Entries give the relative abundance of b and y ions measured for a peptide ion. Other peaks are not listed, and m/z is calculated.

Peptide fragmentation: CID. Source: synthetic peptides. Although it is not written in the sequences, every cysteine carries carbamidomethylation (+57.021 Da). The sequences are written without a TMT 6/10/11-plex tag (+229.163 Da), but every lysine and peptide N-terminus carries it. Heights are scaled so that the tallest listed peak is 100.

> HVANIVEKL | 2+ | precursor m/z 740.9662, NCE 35
367.229 62 b1
466.298 52 b2
489.360 45 y2
537.335 27 b3
618.402 31 y3
651.378 40 b4
675.419 70 b8 2+
717.471 51 y4
764.462 32 b5
830.555 22 y5
863.530 24 b6
944.598 42 y6
992.573 33 b7
1015.635 100 y7
1114.703 69 y8

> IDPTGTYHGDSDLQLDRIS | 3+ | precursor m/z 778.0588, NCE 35
343.254 3 b1
375.235 15 y3
458.281 87 b2
490.262 12 y4
523.777 3 y9 2+
557.790 13 b8 2+
586.301 15 b9 2+
603.346 15 y5
609.802 2 y11 2+
643.814 32 b10 2+
656.382 25 b4
678.331 57 y12 2+
687.330 7 b11 2+
713.403 10 b5
731.405 18 y6
744.844 80 b12 2+
759.863 28 y13 2+
801.386 15 b13 2+
810.387 5 y14 2+
814.451 17 b6
838.897 10 y15 2+
844.489 38 y7
865.415 28 b14 2+
889.421 8 y16 2+
921.957 12 b15 2+
937.948 100 y17 2+
959.516 22 y8
977.514 60 b7
979.471 38 b16 2+
995.461 7 y18 2+
1046.548 25 y9
1114.063 2 b18 2+
1114.573 7 b8
1161.575 13 y10
1218.596 55 y11
1355.655 7 y12

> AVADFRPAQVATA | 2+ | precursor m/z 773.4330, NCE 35
301.207 9 b1
400.276 9 b2
445.258 1 b6 2+
471.313 6 b3
489.267 1 y5
586.340 100 b4
593.333 8 b9 2+
642.867 6 b10 2+
657.357 4 y7
678.385 21 b11 2+
728.909 22 b12 2+
733.408 3 b5
813.458 2 y8
889.509 7 b6
960.526 94 y9
1057.599 1 b8
1075.553 3 y10
1146.590 6 y11
1245.659 5 y12

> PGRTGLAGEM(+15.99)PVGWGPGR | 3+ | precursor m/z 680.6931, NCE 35
534.804 100 b9 2+
608.321 67 b10 2+
629.315 67 y6
671.832 33 y13 2+
825.437 100 y8

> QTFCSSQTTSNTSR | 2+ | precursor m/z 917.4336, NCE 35
262.151 2 y2
358.229 46 b1
363.199 5 y3
459.276 30 b2
477.242 6 y4
534.749 3 y10 2+
564.274 17 y5
606.345 31 b3
665.321 23 y6
738.823 16 y13 2+
766.376 68 b4
853.408 31 b5
894.428 31 y8
940.440 17 b6
981.460 28 y9
1068.498 85 b7
1169.546 31 b8
1228.522 63 y11
1270.594 24 b9
1357.625 17 b10
1375.591 55 y12
1471.668 16 b11
1476.638 100 y13
1572.716 8 b12
1659.748 22 b13

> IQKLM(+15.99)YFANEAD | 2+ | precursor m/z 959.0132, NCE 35
471.313 9 b2
626.380 17 b6 2+
699.915 22 b7 2+
735.433 22 b8 2+
792.455 30 b9 2+
828.571 9 b3
829.336 9 y7
856.976 100 b10 2+
892.495 78 b11 2+
941.655 22 b4
1088.690 4 b5
1251.754 4 b6

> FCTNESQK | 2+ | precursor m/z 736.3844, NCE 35
376.276 47 y1
377.239 43 b1
504.334 17 y2
537.269 29 b2
548.269 2 y7 2+
591.366 100 y3
638.317 19 b3
720.409 24 y4
752.360 22 b4
834.452 33 y5
881.402 87 b5
935.500 47 y6
968.435 24 b6
1095.530 92 y7
1096.493 63 b7

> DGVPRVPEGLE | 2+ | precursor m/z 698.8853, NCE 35
345.197 44 b1
377.724 19 b5 2+
402.219 22 b2
427.258 8 b6 2+
447.209 2 y4
475.785 3 b7 2+
501.287 53 b3
526.790 2 y10 2+
540.306 100 b8 2+
544.261 33 y5
568.817 39 b9 2+
598.340 2 b4
625.359 86 b10 2+
643.330 10 y6
754.441 11 b5
799.431 2 y7
853.509 11 b6
896.484 68 y8
995.552 7 y9
1052.573 72 y10
1079.605 3 b8
1136.626 4 b9
1249.710 2 b10

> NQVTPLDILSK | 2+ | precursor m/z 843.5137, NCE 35
344.213 19 b1
376.276 15 y1
463.308 29 y2
472.272 51 b2
571.340 59 b3
576.392 23 y3
671.911 5 y10 2+
672.388 75 b4
689.476 94 y4
769.441 1 b5
804.503 15 y5
882.525 9 b6
917.587 3 y6
997.552 80 b7
1014.640 100 y7
1110.636 14 b8
1115.687 55 y8
1214.756 20 y9
1223.720 15 b9
1310.752 7 b10
1342.814 6 y10

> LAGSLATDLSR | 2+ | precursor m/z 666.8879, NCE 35
262.151 2 y2
343.254 26 b1
375.235 71 y3
414.291 17 b2
471.313 9 b3
490.262 4 y4
558.345 18 b4
591.310 5 y5
671.429 14 b5
742.466 20 b6
775.431 7 y7
843.514 9 b7
862.463 8 y8
919.484 29 y9
958.541 100 b8
990.521 49 y10
1071.625 10 b9
1158.657 10 b10

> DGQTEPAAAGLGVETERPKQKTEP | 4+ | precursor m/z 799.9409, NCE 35
345.197 4 b1
402.219 2 b2
481.301 6 y8 3+
530.277 9 b3
557.998 4 y10 3+
594.871 1 y6 2+
601.012 2 y11 3+
631.325 8 b4
634.035 3 y12 3+
643.398 5 y7 2+
653.042 7 y13 3+
690.737 9 y14 3+
703.419 1 y4
709.744 15 y15 3+
721.448 5 y8 2+
733.423 16 y16 3+
757.102 16 y17 3+
760.367 58 b5
780.781 8 y18 3+
785.969 2 y9 2+
789.429 2 b19 3+
832.115 1 b20 3+
836.493 12 y10 2+
856.146 2 y20 3+
857.420 5 b6
901.015 29 y11 2+
928.457 9 b7
932.515 1 y22 3+
950.549 20 y12 2+
951.522 7 y23 3+
956.484 4 b17 2+
979.060 100 y13 2+
984.883 2 b22 3+
999.494 7 b8
1027.898 3 b23 3+
1035.602 19 y14 2+
1064.112 66 y15 2+
1070.532 4 b9
1099.631 38 y16 2+
1127.553 11 b10
1135.149 20 y17 2+
1170.668 10 y18 2+
1219.194 23 y19 2+
1240.637 1 b11
1285.788 1 y7